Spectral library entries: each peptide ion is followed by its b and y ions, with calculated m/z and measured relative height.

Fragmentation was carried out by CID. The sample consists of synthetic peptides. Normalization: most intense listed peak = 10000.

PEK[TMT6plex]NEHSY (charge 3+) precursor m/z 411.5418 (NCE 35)
* 182.081:1960 (y1)
* 227.103:1177 (b2)
* 269.113:3726 (y2)
* 292.684:1960 (b3^2)
* 325.132:392 (y5^2)
* 349.705:3726 (b4^2)
* 482.756:10000 (b6^2)
* 503.761:5884 (y6^2)
* 526.272:3921 (b7^2)
* 535.215:8433 (y4)
* 568.283:2942 (y7^2)
* 584.361:196 (b3)
* 649.258:980 (y5)

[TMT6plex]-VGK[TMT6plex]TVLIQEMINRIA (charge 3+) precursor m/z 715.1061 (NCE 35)
* 329.239:698 (b1)
* 359.240:465 (y3)
* 372.263:1163 (b3^2)
* 386.260:465 (b2)
* 422.786:3489 (b4^2)
* 423.729:233 (y7^2)
* 472.321:10000 (b5^2)
* 473.283:2094 (y4)
* 487.758:931 (y8^2)
* 528.863:9534 (b6^2)
* 585.405:8836 (b7^2)
* 586.367:5349 (y5)
* 600.842:931 (y10^2)
* 649.434:7677 (b8^2)
* 650.376:4884 (y11^2)
* 700.900:4188 (y12^2)
* 717.408:465 (y6)
* 743.518:233 (b3)
* 779.476:7212 (b10^2)
* 836.018:3024 (b11^2)
* 844.566:465 (b4)
* 846.450:3722 (y7)
* 879.529:465 (y13^2)
* 893.039:2094 (b12^2)
* 908.040:5349 (y14^2)
* 943.634:931 (b5)
* 971.090:1163 (b13^2)
* 974.509:4418 (y8)
* 1056.718:931 (b6)
* 1087.593:3489 (y9)
* 1169.802:931 (b7)
* 1200.677:2558 (y10)
* 1299.745:233 (y11)
* 1400.793:465 (y12)

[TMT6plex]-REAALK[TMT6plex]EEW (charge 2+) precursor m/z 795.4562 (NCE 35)
* 329.198:100 (b4^2)
* 386.271:1200 (b1)
* 515.314:1000 (b2)
* 564.369:1801 (b6^2)
* 586.351:400 (b3)
* 602.824:400 (y8^2)
* 628.890:6602 (b7^2)
* 657.388:1500 (b4)
* 693.411:10000 (b8^2)
* 770.472:1000 (b5)
* 820.440:1000 (y4)
* 933.524:1000 (y5)
* 1004.561:700 (y6)
* 1075.599:1899 (y7)
* 1127.730:200 (b6)
* 1204.641:1500 (y8)
* 1256.773:200 (b7)